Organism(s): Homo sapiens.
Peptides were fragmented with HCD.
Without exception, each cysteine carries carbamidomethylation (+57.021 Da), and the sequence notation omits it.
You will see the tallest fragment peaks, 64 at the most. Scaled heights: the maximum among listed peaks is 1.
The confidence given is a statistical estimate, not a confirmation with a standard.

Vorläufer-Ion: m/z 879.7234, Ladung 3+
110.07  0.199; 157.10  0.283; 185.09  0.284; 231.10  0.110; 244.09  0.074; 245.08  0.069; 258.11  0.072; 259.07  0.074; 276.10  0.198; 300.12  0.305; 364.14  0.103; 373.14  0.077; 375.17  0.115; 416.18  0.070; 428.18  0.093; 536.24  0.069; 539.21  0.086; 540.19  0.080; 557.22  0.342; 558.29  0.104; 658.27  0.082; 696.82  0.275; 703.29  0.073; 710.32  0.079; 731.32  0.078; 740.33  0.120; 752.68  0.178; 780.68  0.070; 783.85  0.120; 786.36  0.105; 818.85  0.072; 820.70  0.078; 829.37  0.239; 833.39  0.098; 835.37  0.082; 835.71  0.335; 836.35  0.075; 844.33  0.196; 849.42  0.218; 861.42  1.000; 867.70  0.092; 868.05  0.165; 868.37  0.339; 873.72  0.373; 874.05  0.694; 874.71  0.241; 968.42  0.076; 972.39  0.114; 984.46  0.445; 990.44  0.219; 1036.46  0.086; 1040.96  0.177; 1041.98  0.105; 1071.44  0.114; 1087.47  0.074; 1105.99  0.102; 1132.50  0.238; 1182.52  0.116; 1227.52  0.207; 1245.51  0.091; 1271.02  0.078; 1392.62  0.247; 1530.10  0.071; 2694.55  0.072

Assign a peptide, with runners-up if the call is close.
- PSDQETGEQVSSPSSHPALHTTTED [very strong]

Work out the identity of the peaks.
parent-NH3+++ = 874.05; y(9) = 984.46; parent-H2O+++ = 873.72; b(5) = 557.22; b(3) = 300.12; b(2) = 185.09; a(2) = 157.10; y(13)++ = 696.82; y(13) = 1392.62; y(19)++ = 990.44; b(12)-H2O = 1227.52; immonium H = 110.07; b(8) = 844.33; y(20)++ = 1040.96; y(15)++ = 783.85; y(14)++ = 740.33; b(10) = 1071.44; b(9) = 972.39; internal ET = 231.10; y(3) = 364.14; y(16)++ = 833.39; b(4) = 428.18; b(12) = 1245.51; b(5)-H2O = 539.21; b(20)++ = 1036.46; b(6) = 658.27; b(5)-NH3 = 540.19; y(14)-H2O++ = 731.32; internal DQE = 373.14; internal DQ = 244.09; y(6) = 703.29; b(16)-NH3++ = 818.85; internal QE = 258.11; internal QETG = 416.18; y(2)-H2O = 245.08

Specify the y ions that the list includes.
y3, y6, y9, y13, y14, y15, y16, y19 and y20.

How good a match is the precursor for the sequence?
The deviation from the calculated m/z of 879.7231 is +0.4 ppm.

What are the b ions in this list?
b2, b3, b4, b5, b6, b8, b9, b10, b12 and b20.